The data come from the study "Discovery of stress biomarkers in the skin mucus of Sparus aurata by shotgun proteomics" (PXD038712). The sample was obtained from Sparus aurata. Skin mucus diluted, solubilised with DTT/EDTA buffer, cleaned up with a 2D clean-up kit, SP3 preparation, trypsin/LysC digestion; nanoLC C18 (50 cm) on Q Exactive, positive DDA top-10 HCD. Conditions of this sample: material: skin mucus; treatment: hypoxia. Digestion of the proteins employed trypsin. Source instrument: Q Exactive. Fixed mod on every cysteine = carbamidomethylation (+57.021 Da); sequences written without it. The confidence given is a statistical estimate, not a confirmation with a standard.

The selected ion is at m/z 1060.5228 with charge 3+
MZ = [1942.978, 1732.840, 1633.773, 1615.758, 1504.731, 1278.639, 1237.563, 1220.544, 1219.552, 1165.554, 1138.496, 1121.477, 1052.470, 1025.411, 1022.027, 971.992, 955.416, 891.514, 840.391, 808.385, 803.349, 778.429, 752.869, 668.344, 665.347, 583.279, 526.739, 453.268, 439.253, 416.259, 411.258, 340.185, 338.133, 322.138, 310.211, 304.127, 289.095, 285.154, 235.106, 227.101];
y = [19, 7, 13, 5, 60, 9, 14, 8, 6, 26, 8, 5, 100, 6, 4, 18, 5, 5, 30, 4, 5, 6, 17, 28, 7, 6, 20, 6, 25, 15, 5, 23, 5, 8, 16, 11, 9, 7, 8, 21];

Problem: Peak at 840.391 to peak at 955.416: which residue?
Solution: Measured gap 115.025 versus residue mass 115.027: a match to aspartate (D).

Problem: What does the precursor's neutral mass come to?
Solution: M = (m/z − 1.00728) × 3 = 3178.547 Da.

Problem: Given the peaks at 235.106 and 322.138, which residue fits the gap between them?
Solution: Delta = 87.032; match: serine (S) (residue mass 87.032).

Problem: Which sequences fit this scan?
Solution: YASICQMNGLVPIVEPEILPDGDHDLQR
ID confidence: high, 99%

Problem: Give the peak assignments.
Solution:
227.101	EP internal
235.106	b2
285.154	NGL internal
289.095	CQ internal
304.127	b3-H2O
310.211	LVP internal
322.138	b3
340.185	PEI internal
416.259	y3
439.253	PIVE internal
453.268	PEIL internal
526.739	y9 2+
583.279	y10 2+
665.347	PIVEPE internal
668.344	y5
752.869	y13 2+
808.385	y14-H2O 2+
840.391	y7
955.416	y8
971.992	y17 2+
1025.411	b9
1052.470	y9
1121.477	b10-NH3
1138.496	b10
1165.554	y10
1219.552	b11-H2O
1220.544	b11-NH3
1237.563	b11
1278.639	y11
1504.731	y13
1615.758	y14-H2O
1633.773	y14
1732.840	y15
1942.978	y17

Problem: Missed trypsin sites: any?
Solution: Count: 0.

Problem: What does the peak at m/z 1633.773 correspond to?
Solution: The peak at m/z 1633.773 belongs to y14, i.e. the last 14 residues (EPEILPDGDHDLQR), charge 1+.

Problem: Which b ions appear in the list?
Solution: b2, b3, b9, b10 and b11.